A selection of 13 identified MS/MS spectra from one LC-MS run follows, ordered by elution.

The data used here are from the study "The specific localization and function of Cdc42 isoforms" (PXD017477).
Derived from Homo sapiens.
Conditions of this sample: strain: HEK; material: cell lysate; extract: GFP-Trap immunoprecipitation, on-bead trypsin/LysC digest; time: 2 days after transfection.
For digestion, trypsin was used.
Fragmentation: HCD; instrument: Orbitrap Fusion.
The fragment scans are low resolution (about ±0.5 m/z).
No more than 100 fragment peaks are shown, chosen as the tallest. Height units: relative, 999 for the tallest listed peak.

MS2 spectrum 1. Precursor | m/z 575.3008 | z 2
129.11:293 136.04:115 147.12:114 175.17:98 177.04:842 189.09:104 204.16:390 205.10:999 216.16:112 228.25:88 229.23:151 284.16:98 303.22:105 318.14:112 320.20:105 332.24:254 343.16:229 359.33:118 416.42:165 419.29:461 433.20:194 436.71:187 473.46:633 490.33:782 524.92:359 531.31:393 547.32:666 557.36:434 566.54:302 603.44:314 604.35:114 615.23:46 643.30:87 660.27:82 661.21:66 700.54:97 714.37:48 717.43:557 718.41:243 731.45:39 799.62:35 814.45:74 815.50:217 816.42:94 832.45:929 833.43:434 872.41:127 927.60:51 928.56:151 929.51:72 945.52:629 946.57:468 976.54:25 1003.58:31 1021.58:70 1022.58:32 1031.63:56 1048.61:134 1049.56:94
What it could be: {"TCLDNLASKGK": "90%"}
Organism: Homo sapiens
Measured neutral mass: 1148.587 Da
Peaks accounted for: y1 (147.12), y2 (204.16), y3 (332.24), y4 (419.29), y5 (490.33), y6 (603.44), y7 (717.43), y7++ (359.33), y8 (832.45), y9 (945.52), y9++ (473.46), y10 (1048.61), y10++ (524.92), b2 (205.10), b3 (318.14), b4 (433.20), b5 (547.32), b6 (660.27), b7 (731.45), b10 (1003.58), y1-H2O (129.11), y8-H2O (814.45), y8-NH3 (815.50), y9-H2O (927.60), y10-NH3 (1031.63), b6-NH3 (643.30), b7-NH3 (714.37), a2 (177.04), y9-NH3 or b9-H2O (928.56), precursor-H2O++ (566.54), y6 M+1 (604.35), y7 M+1 (718.41), y8-NH3 M+1 (816.42), y8 M+1 (833.43), y10 M+1 (1049.56)

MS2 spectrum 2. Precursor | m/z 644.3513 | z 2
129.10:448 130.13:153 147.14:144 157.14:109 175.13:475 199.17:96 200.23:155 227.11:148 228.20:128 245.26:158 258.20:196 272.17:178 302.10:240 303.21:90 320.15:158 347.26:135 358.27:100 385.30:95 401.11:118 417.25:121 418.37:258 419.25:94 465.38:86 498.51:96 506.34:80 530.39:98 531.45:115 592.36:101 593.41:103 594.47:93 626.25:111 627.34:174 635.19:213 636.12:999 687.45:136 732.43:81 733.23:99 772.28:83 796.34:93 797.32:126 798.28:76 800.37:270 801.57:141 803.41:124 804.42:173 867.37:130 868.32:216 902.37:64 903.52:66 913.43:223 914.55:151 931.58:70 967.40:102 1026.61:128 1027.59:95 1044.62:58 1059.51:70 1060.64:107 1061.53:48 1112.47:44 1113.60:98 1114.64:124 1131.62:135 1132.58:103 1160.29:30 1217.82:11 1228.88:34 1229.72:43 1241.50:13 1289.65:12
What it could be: {"RAQNCNILLSR": "90%"}
Organism: Homo sapiens
Measured neutral mass: 1286.688 Da
Peaks accounted for: y1 (175.13), y9 (1060.64), y10 (1131.62), b2 (228.20), b6 (687.45), b7 (800.37), b8 (913.43), b9 (1026.61), b10 (1113.60), y1-H2O (157.14), a1 (129.10), a2 (200.23), y6++ or y3-NH3 (358.27), b7 M+1 (801.57), b8 M+1 (914.55), b9 M+1 (1027.59), y9 M+1 (1061.53), y10 M+1 (1132.58)

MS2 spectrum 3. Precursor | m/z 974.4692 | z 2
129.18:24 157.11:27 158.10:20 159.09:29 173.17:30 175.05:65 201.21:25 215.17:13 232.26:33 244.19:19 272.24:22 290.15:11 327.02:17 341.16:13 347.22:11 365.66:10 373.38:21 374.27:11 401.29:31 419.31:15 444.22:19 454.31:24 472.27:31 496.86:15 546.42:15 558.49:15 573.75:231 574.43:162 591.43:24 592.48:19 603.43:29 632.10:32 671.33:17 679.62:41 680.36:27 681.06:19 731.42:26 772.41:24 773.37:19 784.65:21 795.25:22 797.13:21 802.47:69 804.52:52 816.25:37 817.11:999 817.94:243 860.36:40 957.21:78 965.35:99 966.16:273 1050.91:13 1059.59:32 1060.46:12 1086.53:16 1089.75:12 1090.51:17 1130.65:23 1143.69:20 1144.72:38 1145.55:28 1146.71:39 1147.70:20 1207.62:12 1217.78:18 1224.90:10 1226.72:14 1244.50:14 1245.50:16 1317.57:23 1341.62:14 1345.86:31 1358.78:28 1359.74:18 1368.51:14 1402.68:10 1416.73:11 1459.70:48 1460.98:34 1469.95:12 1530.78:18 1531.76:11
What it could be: {"SLDGVTNDRTASQGQWGR": "99%"}
Elemental formula: C79H126N28O30
Intensity explained: 53%
Backbone bonds with an ion: 11 of 17
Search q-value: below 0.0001
Organism: Homo sapiens
Measured neutral mass: 1946.924 Da
Peaks accounted for: y1 (175.05), y2 (232.26), y5 (603.43), y6 (731.42), y10 (1146.71), y10++ (573.75), y15++ (817.11), b2 (201.21), b4 (373.38), b5 (472.27), b8 (802.47), b10 (1059.59), b11 (1130.65), b13 (1345.86), y1-H2O (157.11), y3-NH3 (401.29), y12-NH3 (1358.78), y13-NH3 (1459.70), b5-H2O (454.31), a2 (173.17), precursor-H2O++ (965.35), immonium W (159.09), b10 M+1 (1060.46), y10 M+1 (1147.70), y12-NH3 M+1 (1359.74)

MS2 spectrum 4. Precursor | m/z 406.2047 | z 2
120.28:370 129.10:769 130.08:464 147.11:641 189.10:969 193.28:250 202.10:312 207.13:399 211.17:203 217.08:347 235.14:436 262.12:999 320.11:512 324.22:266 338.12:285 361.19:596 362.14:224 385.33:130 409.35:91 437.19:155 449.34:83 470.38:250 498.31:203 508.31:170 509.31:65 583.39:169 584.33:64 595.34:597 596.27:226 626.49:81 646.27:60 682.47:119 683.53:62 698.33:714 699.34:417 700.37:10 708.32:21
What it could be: {"LCSFVDK": "90%"}
Organism: Homo sapiens
Measured neutral mass: 810.395 Da
Peaks accounted for: y1 (147.11), y2 (262.12), y3 (361.19), y4 (508.31), y5 (595.34), y6 (698.33), b2 (217.08), y1-H2O (129.10), a2 (189.10), y4 M+1 (509.31), y5 M+1 (596.27), y6 M+1 (699.34)

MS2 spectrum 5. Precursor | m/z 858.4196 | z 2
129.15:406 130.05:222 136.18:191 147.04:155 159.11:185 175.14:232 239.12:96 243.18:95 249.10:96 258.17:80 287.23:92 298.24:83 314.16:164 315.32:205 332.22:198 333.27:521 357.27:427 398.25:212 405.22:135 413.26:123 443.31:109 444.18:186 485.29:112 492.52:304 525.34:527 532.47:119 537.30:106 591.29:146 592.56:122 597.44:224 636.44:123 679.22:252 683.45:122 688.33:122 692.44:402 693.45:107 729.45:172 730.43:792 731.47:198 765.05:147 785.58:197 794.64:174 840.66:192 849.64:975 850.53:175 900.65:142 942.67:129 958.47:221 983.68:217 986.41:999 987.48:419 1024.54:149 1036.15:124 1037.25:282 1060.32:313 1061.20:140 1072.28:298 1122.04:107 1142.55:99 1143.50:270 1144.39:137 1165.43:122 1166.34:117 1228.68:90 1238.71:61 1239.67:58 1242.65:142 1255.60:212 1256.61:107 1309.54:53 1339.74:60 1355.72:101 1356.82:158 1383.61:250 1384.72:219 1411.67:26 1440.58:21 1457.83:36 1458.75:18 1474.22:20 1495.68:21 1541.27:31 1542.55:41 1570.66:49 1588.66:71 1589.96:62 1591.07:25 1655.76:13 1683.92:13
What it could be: {"EFMDRHGIPTAQWK": "99%"}
Elemental formula: C77H114N22O21S
Intensity explained: 43%
Backbone bonds with an ion: 6 of 13
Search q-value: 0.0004
Organism: Homo sapiens
Measured neutral mass: 1714.825 Da
Peaks accounted for: y1 (147.04), y2 (333.27), y6 (730.43), y10++ (597.44), b5 (679.22), b8 (986.41), b11 (1255.60), b12 (1383.61), b12++ (692.44), y1-H2O (129.15), y3-H2O (443.31), y3-NH3 (444.18), b11-NH3 (1238.71), a2 (249.10), a8 (958.47), precursor-H2O++ (849.64), immonium W (159.11), y6 M+1 (731.47), b8 M+1 (987.48), b11-NH3 M+1 (1239.67), b11 M+1 (1256.61), b12 M+1 (1384.72)

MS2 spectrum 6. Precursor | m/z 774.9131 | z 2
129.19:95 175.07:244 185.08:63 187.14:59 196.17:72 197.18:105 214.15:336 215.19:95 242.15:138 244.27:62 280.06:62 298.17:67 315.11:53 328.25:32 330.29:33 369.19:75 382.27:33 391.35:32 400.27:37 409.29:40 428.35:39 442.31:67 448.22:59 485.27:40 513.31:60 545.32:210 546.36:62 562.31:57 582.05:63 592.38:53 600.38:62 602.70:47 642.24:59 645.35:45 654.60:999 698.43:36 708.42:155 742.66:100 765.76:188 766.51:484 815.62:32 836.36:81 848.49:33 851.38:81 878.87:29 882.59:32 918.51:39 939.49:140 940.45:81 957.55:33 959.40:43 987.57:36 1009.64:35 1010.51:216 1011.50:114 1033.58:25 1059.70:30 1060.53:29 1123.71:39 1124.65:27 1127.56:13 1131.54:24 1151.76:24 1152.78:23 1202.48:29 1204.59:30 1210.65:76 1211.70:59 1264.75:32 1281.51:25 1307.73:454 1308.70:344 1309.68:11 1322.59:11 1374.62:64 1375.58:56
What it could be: {"QLPSLACKYPVSSR": "90%"}
Organism: Homo sapiens
Measured neutral mass: 1547.812 Da
Peaks accounted for: y1 (175.07), y4 (448.22), y5 (545.32), y6 (708.42), y7 (836.36), y8 (939.49), y9 (1010.51), y10 (1123.71), y10++ (562.31), y11 (1210.65), y12 (1307.73), y12++ (654.60), b2 (242.15), b13 (1374.62), b4-NH3 (409.29), b6-H2O (592.38), b9-NH3 (987.57), a2 (214.15), precursor-H2O++ (765.76), y5 M+1 (546.36), y8 M+1 (940.45), y9 M+1 (1011.50), y10 M+1 (1124.65), y11 M+1 (1211.70), y12 M+1 (1308.70), b13 M+1 (1375.58)

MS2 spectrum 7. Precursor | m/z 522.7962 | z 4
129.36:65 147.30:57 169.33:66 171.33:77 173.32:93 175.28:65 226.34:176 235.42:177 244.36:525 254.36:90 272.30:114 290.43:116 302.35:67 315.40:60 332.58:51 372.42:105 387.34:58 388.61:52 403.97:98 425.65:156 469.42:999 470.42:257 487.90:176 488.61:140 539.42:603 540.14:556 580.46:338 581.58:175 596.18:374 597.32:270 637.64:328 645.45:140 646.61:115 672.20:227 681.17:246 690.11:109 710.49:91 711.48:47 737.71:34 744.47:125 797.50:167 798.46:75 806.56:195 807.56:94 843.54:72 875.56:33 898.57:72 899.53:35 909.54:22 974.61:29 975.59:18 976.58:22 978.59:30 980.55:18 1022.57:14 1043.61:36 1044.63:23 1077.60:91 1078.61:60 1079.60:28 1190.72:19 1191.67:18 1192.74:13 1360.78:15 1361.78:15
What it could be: {"RPKPLVDPACITSIQPGAPK": "90%"}
Organism: Homo sapiens
Measured neutral mass: 2087.156 Da
Peaks accounted for: y1 (147.30), y2 (244.36), y3 (315.40), y4 (372.42), y5 (469.42), y5++ (235.42), y7 (710.49), y8 (797.50), y9 (898.57), b2 (254.36), b7 (806.56), b7++ (403.97), b9 (974.61), b9++ (487.90), b10 (1077.60), b10++ (539.42), b11 (1190.72), b11++ (596.18), b13++ (690.11), y6-NH3 (580.46), b12-H2O++ (637.64), b13-H2O++ (681.17), b14-H2O++ (737.71), a8 (875.56), a2 or y2-H2O (226.34), y5 M+1 (470.42), y7 M+1 (711.48), y8 M+1 (798.46), b7 M+1 (807.56), y9 M+1 (899.53), b9 M+1 (975.59), b10 M+1 (1078.61)

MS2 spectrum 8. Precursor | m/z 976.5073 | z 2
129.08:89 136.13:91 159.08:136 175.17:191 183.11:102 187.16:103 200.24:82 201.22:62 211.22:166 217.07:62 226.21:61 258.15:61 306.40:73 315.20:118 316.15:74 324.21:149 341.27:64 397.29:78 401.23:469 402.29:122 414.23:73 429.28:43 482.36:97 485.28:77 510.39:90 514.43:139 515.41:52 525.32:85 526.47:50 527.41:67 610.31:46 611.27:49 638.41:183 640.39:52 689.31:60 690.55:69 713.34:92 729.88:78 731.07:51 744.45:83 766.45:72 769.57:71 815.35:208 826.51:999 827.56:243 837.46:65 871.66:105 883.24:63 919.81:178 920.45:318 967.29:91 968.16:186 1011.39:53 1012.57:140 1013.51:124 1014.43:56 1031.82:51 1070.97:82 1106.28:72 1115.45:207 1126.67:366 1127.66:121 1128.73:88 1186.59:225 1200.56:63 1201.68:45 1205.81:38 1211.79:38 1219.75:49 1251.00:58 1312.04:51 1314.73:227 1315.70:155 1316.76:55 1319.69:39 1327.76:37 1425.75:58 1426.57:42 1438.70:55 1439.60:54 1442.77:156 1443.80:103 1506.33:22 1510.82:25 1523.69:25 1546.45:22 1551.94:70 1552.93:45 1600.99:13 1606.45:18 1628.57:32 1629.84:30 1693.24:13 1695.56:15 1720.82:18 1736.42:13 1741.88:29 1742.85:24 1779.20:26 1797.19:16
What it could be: {"LPLWQQACADPSKIPER": "90%"}
Organism: Homo sapiens
Measured neutral mass: 1951.000 Da
Peaks accounted for: y1 (175.17), y3 (401.23), y4 (514.43), y7 (826.51), y9 (1012.57), y10 (1115.45), y11 (1186.59), y12 (1314.73), y13 (1442.77), y15 (1741.88), y15++ (871.66), y16++ (920.45), b2 (211.22), b3 (324.21), b4 (510.39), b5 (638.41), b6 (766.45), b7 (837.46), b10 (1126.67), b13 (1438.70), b14 (1551.94), y13-NH3 (1425.75), b3-H2O (306.40), a2 (183.11), a4 (482.36), precursor-H2O++ (967.29), immonium W (159.08), y3 M+1 (402.29), y4 M+1 (515.41), y7 M+1 (827.56), b10 M+1 (1127.66), y12 M+1 (1315.70), y13-NH3 M+1 (1426.57), b13 M+1 (1439.60), y13 M+1 (1443.80), b14 M+1 (1552.93), y15 M+1 (1742.85)

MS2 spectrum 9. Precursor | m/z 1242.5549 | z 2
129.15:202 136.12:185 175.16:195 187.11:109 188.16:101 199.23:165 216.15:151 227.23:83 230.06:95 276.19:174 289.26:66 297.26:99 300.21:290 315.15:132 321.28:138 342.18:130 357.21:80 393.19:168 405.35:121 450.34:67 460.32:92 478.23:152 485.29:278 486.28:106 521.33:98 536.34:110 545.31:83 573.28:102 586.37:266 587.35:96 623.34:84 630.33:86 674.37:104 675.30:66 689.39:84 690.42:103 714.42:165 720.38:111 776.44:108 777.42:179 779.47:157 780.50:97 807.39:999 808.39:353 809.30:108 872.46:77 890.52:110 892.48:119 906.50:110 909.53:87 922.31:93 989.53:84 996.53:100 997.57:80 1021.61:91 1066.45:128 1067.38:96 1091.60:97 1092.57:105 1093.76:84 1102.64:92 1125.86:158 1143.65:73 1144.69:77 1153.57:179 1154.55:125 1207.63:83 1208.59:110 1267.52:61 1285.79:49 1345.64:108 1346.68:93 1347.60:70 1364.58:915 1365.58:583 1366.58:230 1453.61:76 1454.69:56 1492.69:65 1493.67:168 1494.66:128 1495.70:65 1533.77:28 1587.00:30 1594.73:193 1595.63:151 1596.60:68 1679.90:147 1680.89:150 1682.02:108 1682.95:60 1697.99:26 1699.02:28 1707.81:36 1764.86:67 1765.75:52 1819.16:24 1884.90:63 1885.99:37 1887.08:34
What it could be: {"GELLGCFGLTEPNSGSDPSSMETR": "90%"}
Organism: Homo sapiens
Measured neutral mass: 2483.095 Da
Peaks accounted for: y1 (175.16), y2 (276.19), y3 (405.35), y4 (536.34), y5 (623.34), y7 (807.39), y8 (922.31), y10 (1066.45), y11 (1153.57), y12 (1267.52), y13 (1364.58), y14 (1493.67), y15 (1594.73), y16 (1707.81), y17 (1764.86), b2 (187.11), b3 (300.21), b6 (573.28), b7 (720.38), b8 (777.42), b9 (890.52), b9-H2O (872.46), b11-H2O (1102.64), a6 (545.31), a11 (1092.57), y7 M+1 (808.39), y10 M+1 (1067.38), y11 M+1 (1154.55), y13 M+1 (1365.58), y14 M+1 (1494.66), y15 M+1 (1595.63), y17 M+1 (1765.75)

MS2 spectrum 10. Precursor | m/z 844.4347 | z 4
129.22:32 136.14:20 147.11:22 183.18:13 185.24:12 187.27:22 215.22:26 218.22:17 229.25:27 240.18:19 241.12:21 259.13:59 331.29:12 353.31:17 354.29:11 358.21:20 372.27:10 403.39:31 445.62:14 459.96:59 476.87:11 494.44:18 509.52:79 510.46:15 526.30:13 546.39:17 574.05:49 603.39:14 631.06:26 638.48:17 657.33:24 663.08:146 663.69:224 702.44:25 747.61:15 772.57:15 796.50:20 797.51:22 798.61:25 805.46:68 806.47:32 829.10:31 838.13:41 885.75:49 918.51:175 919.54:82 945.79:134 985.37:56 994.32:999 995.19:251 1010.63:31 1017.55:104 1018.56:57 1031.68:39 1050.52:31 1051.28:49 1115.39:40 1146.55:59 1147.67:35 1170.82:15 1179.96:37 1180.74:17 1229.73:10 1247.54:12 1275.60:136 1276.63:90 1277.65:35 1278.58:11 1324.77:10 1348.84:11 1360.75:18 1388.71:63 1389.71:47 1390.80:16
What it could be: {"RWMEVCLVEELPPTTELEEGLRNGVYLAK": "90%"}
Organism: Homo sapiens
Measured neutral mass: 3373.710 Da
Peaks accounted for: y1 (147.11), y17++ (945.79), y18++ (994.32), y18+++ (663.08), y19++ (1050.52), y20++ (1115.39), b5 (702.44), b6 (805.46), b6++ (403.39), b7 (918.51), b7++ (459.96), b8 (1017.55), b8++ (509.52), b9 (1146.55), b9++ (574.05), b10 (1275.60), b11 (1388.71), immonium Y (136.14), b6 M+1 (806.47), b7 M+1 (919.54), b8 M+1 (1018.56), b9 M+1 (1147.67), b10 M+1 (1276.63), b11 M+1 (1389.71)

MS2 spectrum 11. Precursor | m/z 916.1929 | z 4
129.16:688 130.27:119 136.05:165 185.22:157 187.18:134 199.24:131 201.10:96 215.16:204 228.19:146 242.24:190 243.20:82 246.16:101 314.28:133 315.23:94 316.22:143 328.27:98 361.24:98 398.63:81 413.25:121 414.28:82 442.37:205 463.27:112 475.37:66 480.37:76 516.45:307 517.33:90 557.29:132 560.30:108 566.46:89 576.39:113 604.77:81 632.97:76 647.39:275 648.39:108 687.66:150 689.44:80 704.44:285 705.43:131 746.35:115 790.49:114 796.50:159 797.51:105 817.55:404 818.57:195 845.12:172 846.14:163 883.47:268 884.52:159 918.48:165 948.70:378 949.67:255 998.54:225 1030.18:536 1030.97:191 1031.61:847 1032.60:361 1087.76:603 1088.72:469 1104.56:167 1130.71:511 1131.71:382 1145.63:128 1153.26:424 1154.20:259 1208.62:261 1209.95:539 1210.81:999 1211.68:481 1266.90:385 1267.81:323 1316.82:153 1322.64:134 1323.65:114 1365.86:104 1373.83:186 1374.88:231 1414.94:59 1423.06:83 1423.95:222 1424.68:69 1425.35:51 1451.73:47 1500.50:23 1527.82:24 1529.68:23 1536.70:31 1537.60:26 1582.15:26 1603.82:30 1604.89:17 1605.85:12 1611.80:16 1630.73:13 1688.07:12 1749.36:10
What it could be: {"LKAEDFIVDVINMDYGMQEKNPIDHVSFYCK": "90%"}
Organism: Homo sapiens
Measured neutral mass: 3660.742 Da
Peaks accounted for: y3 (413.25), y4 (560.30), y5 (647.39), y6 (746.35), y7 (883.47), y8 (998.54), y10 (1208.62), y11 (1322.64), y13++ (790.49), y16++ (948.70), y16+++ (632.97), y17++ (1030.18), y18++ (1087.76), y19++ (1153.26), y20++ (1209.95), y21++ (1266.90), y23++ (1373.83), y24++ (1423.06), b2 (242.24), b4 (442.37), b5 (557.29), b6 (704.44), b7 (817.55), b9 (1031.61), b9++ (516.45), b10 (1130.71), b14 (1603.82), y1-H2O (129.16), immonium Y (136.05), y5 M+1 (648.39), b6 M+1 (705.43), b7 M+1 (818.57), y7 M+1 (884.52), b9 M+1 (1032.60), b10 M+1 (1131.71), y11 M+1 (1323.65), b14 M+1 (1604.89)

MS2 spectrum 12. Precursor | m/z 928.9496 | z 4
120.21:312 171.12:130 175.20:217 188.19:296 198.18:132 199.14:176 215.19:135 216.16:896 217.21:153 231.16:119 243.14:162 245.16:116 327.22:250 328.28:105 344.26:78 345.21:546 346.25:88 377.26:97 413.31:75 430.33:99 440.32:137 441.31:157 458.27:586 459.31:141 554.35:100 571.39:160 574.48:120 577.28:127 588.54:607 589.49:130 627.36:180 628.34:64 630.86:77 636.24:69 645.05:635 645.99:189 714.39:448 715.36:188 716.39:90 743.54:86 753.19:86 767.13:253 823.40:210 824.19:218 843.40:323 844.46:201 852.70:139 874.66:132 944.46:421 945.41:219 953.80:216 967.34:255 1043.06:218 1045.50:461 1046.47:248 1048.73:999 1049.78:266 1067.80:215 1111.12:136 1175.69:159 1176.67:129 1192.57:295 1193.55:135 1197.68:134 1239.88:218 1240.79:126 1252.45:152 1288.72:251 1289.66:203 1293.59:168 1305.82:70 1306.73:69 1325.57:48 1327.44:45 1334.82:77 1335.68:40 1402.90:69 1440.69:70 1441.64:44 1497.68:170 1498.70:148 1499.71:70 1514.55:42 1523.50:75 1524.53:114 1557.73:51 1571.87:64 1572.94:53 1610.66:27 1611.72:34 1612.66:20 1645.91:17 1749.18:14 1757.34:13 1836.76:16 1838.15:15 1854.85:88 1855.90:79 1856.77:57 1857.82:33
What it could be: {"NTEILPPGSHTGFSGLHLPFIGFTFTTESCFSDR": "90%"}
Organism: Homo sapiens
Measured neutral mass: 3711.769 Da
Peaks accounted for: y1 (175.20), y3 (377.26), y5 (627.36), y6 (714.39), y7 (843.40), y8 (944.46), y9 (1045.50), y10 (1192.57), y11 (1293.59), y12 (1440.69), y13 (1497.68), y14 (1610.66), y16 (1854.85), y25++ (1402.90), y28++ (1523.50), y29++ (1571.87), b2 (216.16), b3 (345.21), b4 (458.27), b5 (571.39), b11++ (574.48), b2-H2O (198.18), b2-NH3 (199.14), b3-H2O (327.22), b4-H2O (440.32), b4-NH3 (441.31), b5-NH3 (554.35), b20-H2O++ (1043.06), b24-H2O++ (1252.45), a2 (188.19), a4 (430.33), immonium F (120.21), b4 M+1 (459.31), y5 M+1 (628.34), y6 M+1 (715.36), y7 M+1 (844.46), y8 M+1 (945.41), y9 M+1 (1046.47), y10 M+1 (1193.55), y12 M+1 (1441.64), y13 M+1 (1498.70), y16 M+1 (1855.90)

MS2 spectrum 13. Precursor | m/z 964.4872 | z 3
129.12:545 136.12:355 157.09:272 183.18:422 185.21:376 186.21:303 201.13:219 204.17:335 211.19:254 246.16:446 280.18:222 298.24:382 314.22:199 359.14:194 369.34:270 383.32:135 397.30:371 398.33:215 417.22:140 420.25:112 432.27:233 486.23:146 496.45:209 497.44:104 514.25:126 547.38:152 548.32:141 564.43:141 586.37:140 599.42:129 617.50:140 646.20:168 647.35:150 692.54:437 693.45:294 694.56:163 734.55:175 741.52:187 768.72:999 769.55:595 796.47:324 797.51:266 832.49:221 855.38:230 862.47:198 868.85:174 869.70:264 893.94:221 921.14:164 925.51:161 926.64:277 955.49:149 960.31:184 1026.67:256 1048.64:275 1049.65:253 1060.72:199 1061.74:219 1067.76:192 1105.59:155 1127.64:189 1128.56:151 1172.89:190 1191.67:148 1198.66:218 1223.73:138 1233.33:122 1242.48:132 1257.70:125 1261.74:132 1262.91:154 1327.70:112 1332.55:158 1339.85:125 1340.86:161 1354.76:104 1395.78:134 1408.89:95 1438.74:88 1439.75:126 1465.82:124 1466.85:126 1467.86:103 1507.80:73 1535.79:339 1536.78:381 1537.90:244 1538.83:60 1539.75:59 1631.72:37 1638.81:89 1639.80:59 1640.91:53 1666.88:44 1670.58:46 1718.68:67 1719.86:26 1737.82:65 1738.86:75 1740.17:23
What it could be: {"LAECMPLPSLVVCPPTLTGHWVDEVGK": "90%"}
Organism: Homo sapiens
Measured neutral mass: 2890.440 Da
Peaks accounted for: y2 (204.17), y4 (432.27), y5 (547.38), y6 (646.20), y7 (832.49), y9 (1026.67), y10 (1127.64), y10++ (564.43), y13 (1438.74), y14 (1535.79), y14++ (768.72), y15 (1638.81), y16 (1737.82), y16++ (869.70), y20++ (1067.76), y22++ (1172.89), b2 (185.21), b3 (314.22), b4 (417.22), b8 (855.38), y1-H2O (129.12), y11-NH3 (1223.73), a2 (157.09), y10 M+1 (1128.56), y14 M+1 (1536.78), y15 M+1 (1639.80), y16 M+1 (1738.86)